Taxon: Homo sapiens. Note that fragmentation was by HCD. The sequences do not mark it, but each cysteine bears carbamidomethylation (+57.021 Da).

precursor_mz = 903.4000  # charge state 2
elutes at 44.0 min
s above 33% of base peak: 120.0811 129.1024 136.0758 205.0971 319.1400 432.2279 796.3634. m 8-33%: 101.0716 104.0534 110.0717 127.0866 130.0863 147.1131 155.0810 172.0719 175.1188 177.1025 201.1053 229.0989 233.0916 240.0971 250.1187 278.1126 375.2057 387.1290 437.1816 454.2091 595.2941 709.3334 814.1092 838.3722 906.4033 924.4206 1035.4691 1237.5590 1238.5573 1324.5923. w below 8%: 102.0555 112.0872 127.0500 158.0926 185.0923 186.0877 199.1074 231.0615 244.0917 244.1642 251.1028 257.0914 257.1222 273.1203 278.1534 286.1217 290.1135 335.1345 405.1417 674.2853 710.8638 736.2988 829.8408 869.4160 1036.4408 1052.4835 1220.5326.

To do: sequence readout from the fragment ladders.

Precursor: m/z 903.4000; charge: 2+; neutral mass: 1804.785 Da.

y series, read from the C-terminus, beginning at water plus a proton (19.018):
y1 147.1131: +128.0953 = K
y2 278.1534: +131.0403 = M
y3 375.2057: +97.0523 = P
y4 432.2279: +57.0222 = G
y5 595.2941: +163.0662 = Y
y6 709.3334: +114.0393 = N
y7 796.3634: +87.0300 = S
y8 924.4206: +128.0572 = Q
y9 1052.4835: +128.0629 = Q
y11 1237.5590: +185.0755 = possibly A + N, or G + Q
y12 1324.5923: +87.0333 = S
Delta (MH+ - last y): 481.20 = a gap that this step does not resolve

b series, N-terminal residue first, counted from a proton (1.007):
b2 205.0971: +204.0898 = possibly F + G
b3 319.1400: +114.0429 = N

Across the two ladders, b 319.1400 to the complement of y 1324.5923: 163.07 = Y

Partial sequence: (204.0898 Da)NYS(185.0755 Da)QQSNYGPMK.

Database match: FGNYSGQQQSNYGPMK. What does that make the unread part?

FG weighs 204.090, for the gap of 204.0898.
GQ weighs 185.080, for the gap of 185.0755.
The whole peptide comes to 1804.784 Da, against 1804.785 measured.

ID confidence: secure, 99%
Identified fragments:
101.0716: Imm-Q
104.0534: Imm-M
120.0811: Imm-F
127.0866: int GP-CO
129.1024: y1-H2O
130.0863: y1-NH3
136.0758: Imm-Y
147.1131: y1
155.0810: int GP
158.0926: int GQ-CO
172.0719: int GN
177.1025: a2
186.0877: int GQ
201.1053: int PM-CO
205.0971: b2
229.0989: int PM
233.0916: int YS-H2O
250.1187: int NY-CO
251.1028: int YS
257.1222: int QQ
273.1203: int SGQ
278.1126: int NY
278.1534: y2
286.1217: int GPM
319.1400: b3
335.1345: int GNY
375.2057: y3
432.2279: y4
595.2941: y5
709.3334: y6
736.2988: b7-H2O
796.3634: y7
924.4206: y8
1052.4835: y9
1220.5326: y11-NH3
1237.5590: y11
1238.5573: y11 iso1
1324.5923: y12